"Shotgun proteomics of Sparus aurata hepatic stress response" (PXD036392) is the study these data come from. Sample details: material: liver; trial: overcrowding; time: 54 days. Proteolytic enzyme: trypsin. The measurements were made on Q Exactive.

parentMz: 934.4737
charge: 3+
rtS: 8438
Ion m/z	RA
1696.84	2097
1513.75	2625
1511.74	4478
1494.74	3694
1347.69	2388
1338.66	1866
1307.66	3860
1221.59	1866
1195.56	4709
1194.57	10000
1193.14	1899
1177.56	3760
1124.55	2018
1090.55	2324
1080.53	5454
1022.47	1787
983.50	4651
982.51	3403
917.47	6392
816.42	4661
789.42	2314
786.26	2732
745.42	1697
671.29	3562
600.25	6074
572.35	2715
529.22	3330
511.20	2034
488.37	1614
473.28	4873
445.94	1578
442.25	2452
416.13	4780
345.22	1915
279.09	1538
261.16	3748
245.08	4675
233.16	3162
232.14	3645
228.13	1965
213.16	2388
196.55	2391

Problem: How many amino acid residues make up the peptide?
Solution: 26 residues in total.

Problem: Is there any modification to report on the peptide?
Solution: No modifications to list.

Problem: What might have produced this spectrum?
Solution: IREGYGLTEASIGFLNYTDEVGAIGR (99%)

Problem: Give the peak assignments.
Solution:
ion	m/z
int(LN)	228.13
y2	232.14
int(FL-CO)	233.16
int(DE)	245.08
int(FL)	261.16
y3	345.22
y5	473.28
y6	572.35
b7	789.42
y8	816.42
y9	917.47
y10	1080.53
b10	1090.55
y11-NH3	1177.56
y11	1194.57
y12	1307.66
b13	1347.69
b14	1494.74
y14	1511.74

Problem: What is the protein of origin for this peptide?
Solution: long-chain-fatty-acid--CoA ligase (SLC27A3, A0A671VL78), residues 355 to 380.

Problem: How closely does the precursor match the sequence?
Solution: The calculated m/z is 934.4750, so the error is -1.4 ppm.